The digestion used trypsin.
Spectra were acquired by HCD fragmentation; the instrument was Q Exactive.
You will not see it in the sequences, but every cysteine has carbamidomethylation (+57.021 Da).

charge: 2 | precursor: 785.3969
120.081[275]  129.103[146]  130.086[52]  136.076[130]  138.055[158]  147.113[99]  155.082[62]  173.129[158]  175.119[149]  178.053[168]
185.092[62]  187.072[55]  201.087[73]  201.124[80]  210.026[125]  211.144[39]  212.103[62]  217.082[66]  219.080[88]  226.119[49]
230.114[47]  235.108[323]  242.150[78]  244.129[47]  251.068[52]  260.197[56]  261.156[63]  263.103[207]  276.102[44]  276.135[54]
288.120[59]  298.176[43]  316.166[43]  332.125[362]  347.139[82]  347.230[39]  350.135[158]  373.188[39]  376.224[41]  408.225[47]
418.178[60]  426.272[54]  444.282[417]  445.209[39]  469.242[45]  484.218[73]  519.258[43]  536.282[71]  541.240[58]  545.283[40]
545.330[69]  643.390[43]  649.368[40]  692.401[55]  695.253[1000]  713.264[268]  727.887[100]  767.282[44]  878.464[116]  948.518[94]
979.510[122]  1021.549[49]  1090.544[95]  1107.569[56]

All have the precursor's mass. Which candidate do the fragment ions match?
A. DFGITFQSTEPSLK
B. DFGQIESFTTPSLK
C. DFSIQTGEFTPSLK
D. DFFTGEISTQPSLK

C = DFSIQTGEFTPSLK.

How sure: high, 99%
Marked peaks: y1 147.113, y2 260.197, y3 347.230, y4 444.282, y5 545.330, y6 692.401, y8 878.464, y9 979.510, y10 1107.569, y13^2+ 727.887, b2 263.103, b3 350.135, y1-H2O 129.103, y1-NH3 130.086, y4-H2O 426.272, y10-NH3 1090.544, y10-H2O^2+ 545.283, b3-H2O 332.125, b4-H2O 445.209, a2 235.108, internal TGE 288.120, internal PSL 298.176, Imm-F 120.081